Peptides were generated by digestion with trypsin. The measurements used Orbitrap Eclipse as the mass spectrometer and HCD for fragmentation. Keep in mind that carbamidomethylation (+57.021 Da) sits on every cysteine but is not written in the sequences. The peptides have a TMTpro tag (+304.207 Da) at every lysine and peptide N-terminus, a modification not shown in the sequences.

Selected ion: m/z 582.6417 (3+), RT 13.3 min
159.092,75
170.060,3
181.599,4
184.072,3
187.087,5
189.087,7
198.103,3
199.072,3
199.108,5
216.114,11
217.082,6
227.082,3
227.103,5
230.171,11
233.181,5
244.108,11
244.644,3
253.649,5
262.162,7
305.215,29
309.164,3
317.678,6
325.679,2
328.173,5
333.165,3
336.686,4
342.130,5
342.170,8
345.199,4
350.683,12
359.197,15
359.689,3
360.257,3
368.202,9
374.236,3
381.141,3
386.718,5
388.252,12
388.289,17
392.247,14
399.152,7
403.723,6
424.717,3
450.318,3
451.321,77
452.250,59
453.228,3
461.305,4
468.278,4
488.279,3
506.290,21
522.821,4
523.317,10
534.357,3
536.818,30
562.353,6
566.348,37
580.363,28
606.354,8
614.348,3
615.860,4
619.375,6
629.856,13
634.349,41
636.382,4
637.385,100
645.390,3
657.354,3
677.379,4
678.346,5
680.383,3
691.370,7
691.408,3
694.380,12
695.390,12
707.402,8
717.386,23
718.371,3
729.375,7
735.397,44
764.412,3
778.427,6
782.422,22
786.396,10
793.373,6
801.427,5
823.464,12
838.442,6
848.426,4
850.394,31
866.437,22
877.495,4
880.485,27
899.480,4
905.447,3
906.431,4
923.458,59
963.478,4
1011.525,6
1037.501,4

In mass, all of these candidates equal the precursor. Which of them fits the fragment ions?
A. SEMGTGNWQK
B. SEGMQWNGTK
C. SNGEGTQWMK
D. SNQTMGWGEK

D

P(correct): 0.99
Peak annotations:
- 159.092: imm W
- 216.114: internal GW-CO
- 244.108: internal GW
- 305.215: whole tag
- 392.247: b1
- 403.723: y4-NH3²⁺
- 451.321: y1
- 488.279: b2-H2O
- 506.290: b2
- 562.353: y2-H2O
- 580.363: y2
- 606.354: a3
- 619.375: y3-H2O
- 634.349: b3
- 637.385: y3
- 707.402: a4
- 717.386: b4-H2O
- 718.371: b4-NH3
- 735.397: b4
- 823.464: y4
- 838.442: a5
- 848.426: b5-H2O
- 866.437: b5
- 880.485: y5
- 905.447: b6-H2O
- 906.431: b6-NH3
- 923.458: b6
- 1011.525: y6
Looks chimeric with: M[+15.9949]PEDGLSEDK (3+), giving y2 566.348, b3 678.346, y3 695.390, y4 782.422, b4 793.373, b5 850.394, b6 963.478